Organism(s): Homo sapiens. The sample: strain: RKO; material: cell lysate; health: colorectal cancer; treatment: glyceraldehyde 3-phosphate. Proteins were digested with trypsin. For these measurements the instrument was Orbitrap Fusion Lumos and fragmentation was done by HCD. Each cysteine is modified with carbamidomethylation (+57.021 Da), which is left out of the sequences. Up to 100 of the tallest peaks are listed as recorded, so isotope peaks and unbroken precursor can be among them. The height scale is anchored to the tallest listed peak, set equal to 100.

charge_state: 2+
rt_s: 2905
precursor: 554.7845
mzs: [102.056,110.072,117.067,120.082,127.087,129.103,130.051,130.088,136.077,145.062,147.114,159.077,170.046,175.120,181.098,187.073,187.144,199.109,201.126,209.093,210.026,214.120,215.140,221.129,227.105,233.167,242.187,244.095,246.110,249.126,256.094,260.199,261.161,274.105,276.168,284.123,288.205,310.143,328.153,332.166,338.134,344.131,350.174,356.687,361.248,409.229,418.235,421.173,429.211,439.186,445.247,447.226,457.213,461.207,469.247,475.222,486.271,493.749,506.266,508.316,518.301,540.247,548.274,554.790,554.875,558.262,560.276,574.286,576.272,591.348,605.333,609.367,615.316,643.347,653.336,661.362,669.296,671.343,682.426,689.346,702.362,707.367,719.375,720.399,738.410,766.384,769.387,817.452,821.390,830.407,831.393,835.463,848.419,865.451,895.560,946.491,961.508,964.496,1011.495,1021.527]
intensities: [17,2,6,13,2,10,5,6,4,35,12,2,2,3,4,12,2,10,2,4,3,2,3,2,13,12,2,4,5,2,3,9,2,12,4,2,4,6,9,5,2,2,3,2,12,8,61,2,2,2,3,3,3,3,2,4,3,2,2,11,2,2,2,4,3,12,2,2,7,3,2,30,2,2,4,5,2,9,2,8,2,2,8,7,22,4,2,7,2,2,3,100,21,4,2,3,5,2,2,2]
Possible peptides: {"SGEPQ(deam)TFTLK": 0.99}
Modifications: deamidation on Q5
Molecular formula: C49H77N11O18
Precursor mass error: +8.7 ppm
Intensity explained: 69%
Bonds covered: 9 of 9
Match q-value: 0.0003
Precursor neutral mass: 1107.554 Da
Fragment ions:
147.114  y1
260.199  y2
361.248  y3
508.316  y4
609.367  y5
738.410  y6
835.463  y7
418.235  y7++
1021.527  y9
145.062  b2
274.105  b3
129.103  y1-H2O
130.088  y1-NH3
242.187  y2-H2O
720.399  y6-H2O
817.452  y7-H2O
409.229  y7-H2O++
946.491  y8-H2O
256.094  b3-H2O
117.067  a2
246.110  a3
159.077  int GE-CO
187.073  int GE
187.144  int TL-CO
199.109  int EP-CO
209.093  int EP-H2O
215.140  int TL
221.129  int TF-CO
227.105  int EP
249.126  int TF
310.143  int PQ(deam)T-H2O
328.153  int PQ(deam)T
332.166  int TFT-H2O
350.174  int TFT
475.222  int PQ(deam)TF
576.272  int PQ(deam)TFT
102.056  Imm-E
120.082  Imm-F